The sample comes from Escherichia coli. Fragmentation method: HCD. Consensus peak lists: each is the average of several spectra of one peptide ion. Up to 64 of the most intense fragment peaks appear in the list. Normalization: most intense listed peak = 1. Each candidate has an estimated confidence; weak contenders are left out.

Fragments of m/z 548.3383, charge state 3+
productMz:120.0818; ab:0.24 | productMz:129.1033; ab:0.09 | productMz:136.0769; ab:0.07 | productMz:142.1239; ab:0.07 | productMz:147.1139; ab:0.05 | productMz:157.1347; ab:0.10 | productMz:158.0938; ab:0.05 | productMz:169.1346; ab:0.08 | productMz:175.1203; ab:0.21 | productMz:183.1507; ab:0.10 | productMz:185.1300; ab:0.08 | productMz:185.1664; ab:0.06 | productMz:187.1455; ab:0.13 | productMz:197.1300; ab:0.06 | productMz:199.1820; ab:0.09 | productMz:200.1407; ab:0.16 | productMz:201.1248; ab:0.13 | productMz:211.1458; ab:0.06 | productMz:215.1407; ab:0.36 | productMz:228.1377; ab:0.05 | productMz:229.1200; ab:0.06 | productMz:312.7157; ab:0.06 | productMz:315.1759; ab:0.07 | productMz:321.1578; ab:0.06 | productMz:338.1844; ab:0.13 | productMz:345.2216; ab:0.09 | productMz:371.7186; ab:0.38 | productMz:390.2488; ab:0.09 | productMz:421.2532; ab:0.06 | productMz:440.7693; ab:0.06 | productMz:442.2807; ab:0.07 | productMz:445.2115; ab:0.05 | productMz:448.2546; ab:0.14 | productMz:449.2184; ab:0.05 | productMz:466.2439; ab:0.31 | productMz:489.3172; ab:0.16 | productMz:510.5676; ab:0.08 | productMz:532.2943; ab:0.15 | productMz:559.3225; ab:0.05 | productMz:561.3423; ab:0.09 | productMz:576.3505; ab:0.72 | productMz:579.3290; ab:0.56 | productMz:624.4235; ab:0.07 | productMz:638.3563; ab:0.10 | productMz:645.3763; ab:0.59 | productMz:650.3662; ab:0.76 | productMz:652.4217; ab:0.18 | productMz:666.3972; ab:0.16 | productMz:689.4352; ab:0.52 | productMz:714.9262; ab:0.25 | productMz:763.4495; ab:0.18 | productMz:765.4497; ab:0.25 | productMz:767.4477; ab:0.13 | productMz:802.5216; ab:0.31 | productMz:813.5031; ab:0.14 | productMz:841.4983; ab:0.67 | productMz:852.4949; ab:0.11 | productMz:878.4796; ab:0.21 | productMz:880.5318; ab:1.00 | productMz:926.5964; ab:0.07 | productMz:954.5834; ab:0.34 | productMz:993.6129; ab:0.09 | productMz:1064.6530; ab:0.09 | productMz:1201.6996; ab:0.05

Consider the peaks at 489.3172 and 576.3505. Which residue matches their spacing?
Difference 87.0333, in line with serine (S) (residue mass 87.0320).

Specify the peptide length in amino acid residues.
14 residues.

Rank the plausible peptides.
LRFDLPVLLSVSRK
ID confidence: 99%

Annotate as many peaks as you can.
120.0818 [imm. F], 129.1033 [y1-H2O+], 147.1139 [y1+], 345.2216 [y6++], 371.7186 [b6++], 390.2488 [y3+], 421.2532 [b7++], 489.3172 [y4+], 532.2943 [b4+], 559.3225 [y5-NH3+], 576.3505 [y5+], 645.3763 [b5+], 689.4352 [y6+], 802.5216 [y7+], 813.5031 [a7+], 841.4983 [b7+], 926.5964 [a8+], 954.5834 [b8+]

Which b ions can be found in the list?
b4, b5, b6, b7 and b8.

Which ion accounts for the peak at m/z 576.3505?
m/z 576.3505: y5+, the last 5 residues (SVSRK), charge 1+.

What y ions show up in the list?
y1, y3, y4, y5, y6 and y7.